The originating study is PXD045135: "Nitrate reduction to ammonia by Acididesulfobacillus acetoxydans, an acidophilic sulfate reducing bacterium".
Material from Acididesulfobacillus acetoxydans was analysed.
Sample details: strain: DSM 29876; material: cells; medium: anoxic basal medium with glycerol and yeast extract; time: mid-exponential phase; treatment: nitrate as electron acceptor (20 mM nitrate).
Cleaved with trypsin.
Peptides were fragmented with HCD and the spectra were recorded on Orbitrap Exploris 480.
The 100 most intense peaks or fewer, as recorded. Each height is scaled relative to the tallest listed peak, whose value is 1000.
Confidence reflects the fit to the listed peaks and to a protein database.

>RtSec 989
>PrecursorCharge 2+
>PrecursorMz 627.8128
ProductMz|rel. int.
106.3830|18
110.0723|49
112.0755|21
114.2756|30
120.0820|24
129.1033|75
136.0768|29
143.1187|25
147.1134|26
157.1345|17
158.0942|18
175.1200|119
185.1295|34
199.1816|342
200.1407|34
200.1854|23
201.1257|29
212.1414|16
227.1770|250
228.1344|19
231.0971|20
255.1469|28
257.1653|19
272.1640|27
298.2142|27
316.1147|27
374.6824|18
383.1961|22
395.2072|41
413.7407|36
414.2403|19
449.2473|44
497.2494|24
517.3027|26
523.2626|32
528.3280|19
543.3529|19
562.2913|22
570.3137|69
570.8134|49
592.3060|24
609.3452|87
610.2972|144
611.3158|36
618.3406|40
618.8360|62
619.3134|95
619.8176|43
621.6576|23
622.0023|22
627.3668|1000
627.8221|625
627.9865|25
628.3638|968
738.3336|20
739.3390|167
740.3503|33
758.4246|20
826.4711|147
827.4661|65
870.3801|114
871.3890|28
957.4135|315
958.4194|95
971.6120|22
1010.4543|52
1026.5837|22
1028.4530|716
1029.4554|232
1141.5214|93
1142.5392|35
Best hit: ILASMESQGYR (99%)
PTMs: none; Formula: C53H87N15O18S; Monoisotopic mass: 1253.6074 Da; Share of listed intensity explained: 39%; Backbone bonds with an ion: 8 of 10; Taxon: Acididesulfobacillus acetoxydans
Assigned peaks: 136.0768 (imm(Y)); 157.1345 (int. LA-28); 158.0942 (y(1)-17); 175.1200 (y(1)); 185.1295 (int. LA); 199.1816 (a(2)); 200.1854 (a(2) isotope); 227.1770 (b(2)); 272.1640 (int. LAS); 298.2142 (b(3)); 395.2072 (y(3)); 523.2626 (y(4)); 610.2972 (y(5)); 739.3390 (y(6)); 870.3801 (y(7)); 871.3890 (y(7) isotope); 957.4135 (y(8)); 958.4194 (y(8) isotope); 1028.4530 (y(9)); 1029.4554 (y(9) isotope)